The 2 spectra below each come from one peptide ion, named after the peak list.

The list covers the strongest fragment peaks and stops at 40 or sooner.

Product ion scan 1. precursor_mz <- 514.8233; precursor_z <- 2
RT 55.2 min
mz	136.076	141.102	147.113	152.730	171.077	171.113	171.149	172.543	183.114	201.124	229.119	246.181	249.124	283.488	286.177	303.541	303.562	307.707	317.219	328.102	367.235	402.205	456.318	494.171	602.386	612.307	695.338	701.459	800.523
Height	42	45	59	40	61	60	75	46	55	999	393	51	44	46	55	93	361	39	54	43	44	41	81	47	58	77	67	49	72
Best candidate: DLVVATIAVK - 99%
Molecular formula: C47H85N11O14
Assignments: 147.113 (y1) | 171.113 (VA internal) | 201.124 (a2) | 229.119 (b2) | 246.181 (y2) | 286.177 (ATI internal) | 317.219 (y3) | 602.386 (y6) | 701.459 (y7) | 800.523 (y8)

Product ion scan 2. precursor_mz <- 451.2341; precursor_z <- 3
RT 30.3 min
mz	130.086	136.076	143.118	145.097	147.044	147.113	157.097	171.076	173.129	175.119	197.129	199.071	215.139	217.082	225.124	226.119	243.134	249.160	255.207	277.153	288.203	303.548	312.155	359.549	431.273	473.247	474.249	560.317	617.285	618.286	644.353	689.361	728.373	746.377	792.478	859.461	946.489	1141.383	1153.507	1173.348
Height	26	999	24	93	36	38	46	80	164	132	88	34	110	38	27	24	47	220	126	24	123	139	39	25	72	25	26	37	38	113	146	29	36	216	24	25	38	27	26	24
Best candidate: YLESLGEEQRK - 99%
Molecular formula: C58H94N16O21
Assignments: 130.086 (y1-NH3) | 136.076 (Imm-Y) | 147.113 (y1) | 199.071 (ES-H2O internal) | 215.139 (LE-CO internal) | 217.082 (ES internal) | 225.124 (LE-H2O internal) | 243.134 (LE internal) | 249.160 (a2) | 277.153 (b2) | 431.273 (y3) | 560.317 (y4) | 689.361 (y5) | 728.373 (y6-H2O) | 746.377 (y6) | 859.461 (y7) | 946.489 (y8)

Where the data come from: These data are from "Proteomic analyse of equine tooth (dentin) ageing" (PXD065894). The sample is from Equus caballus. The enzyme used for digestion was trypsin. Acquisition was done on Q Exactive HF.